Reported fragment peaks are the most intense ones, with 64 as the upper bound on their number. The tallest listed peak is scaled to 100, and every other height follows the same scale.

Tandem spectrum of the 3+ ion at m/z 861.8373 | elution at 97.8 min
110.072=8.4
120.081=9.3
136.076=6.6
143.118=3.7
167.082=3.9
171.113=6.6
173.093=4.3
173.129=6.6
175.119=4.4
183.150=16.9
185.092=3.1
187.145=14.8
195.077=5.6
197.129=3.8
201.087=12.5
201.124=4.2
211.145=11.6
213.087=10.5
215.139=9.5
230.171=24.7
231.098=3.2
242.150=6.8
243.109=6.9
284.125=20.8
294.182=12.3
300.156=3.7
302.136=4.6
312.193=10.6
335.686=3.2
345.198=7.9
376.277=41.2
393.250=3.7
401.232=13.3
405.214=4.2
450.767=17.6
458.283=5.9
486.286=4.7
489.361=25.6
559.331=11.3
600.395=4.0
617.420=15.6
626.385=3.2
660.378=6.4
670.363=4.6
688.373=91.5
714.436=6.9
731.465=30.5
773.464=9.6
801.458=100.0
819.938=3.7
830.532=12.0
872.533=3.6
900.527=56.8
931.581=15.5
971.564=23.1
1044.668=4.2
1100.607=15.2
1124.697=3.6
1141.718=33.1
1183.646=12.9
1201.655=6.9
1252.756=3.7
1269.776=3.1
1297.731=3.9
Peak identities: y1 +K(+229.16) (376.277), y2 +I (489.361), y3 +Q (617.420), y4 +N (731.465), y5 +V (830.532), y6 +T (931.581), y7 +L (1044.668), y8 +P (1141.718), y9 +Q (1269.776), b1 +(+229.16)-D (345.198), b2 +L (458.283), b3 +T (559.331), b4 +E (688.373), b5 +I (801.458), b6 +V (900.527), b7 +A (971.564), b8 +E (1100.607), b9 +T (1201.655), y3-NH3 (600.395), y4-NH3 (714.436), y8-NH3 (1124.697), y9-NH3 (1252.756), y9-H2O++ (626.385), b4-H2O (670.363), b9-H2O (1183.646), a4 (660.378), a5 (773.464), a6 (872.533), internal VA-CO (143.118), internal VA (171.113), internal AE-CO (173.093), internal TV-CO (173.129), internal PL-CO (183.150), internal LT-CO (187.145), internal LT-H2O (197.129), internal AE (201.087), internal TV (201.124), internal PL (211.145), internal TE-H2O (213.087), internal LT (215.139), internal TE (231.098), internal LQ (242.150), internal NQ (243.109), internal AET-H2O (284.125), internal PLT-H2O (294.182), internal VAE (300.156), internal AET (302.136), internal PLT (312.193), intact tag (230.171)
Leading candidate: (+229.16)-DLTEIVAETLQPLTVNQIK(+229.16)
P(correct): 0.99
Next best: none in contention
Modified residues: a TMT 6/10/11-plex tag on the N-terminus and a TMT 6/10/11-plex tag on K19 | Formula: C110[13C]8H201N25[15N]2O36 | Monoisotopic mass: 2582.4937 Da | Error: -1.4 ppm | Bond coverage: 18 of 18 | From protein: serine--tRNA ligase (SerRS, Q9VQL1) | Precursor neutral mass: 2582.490 Da | Residues the ladder does not order: none

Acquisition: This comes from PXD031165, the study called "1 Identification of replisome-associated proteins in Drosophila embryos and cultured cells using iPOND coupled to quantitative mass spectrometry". The sample is from Drosophila melanogaster. Enzyme: trypsin. These are HCD spectra.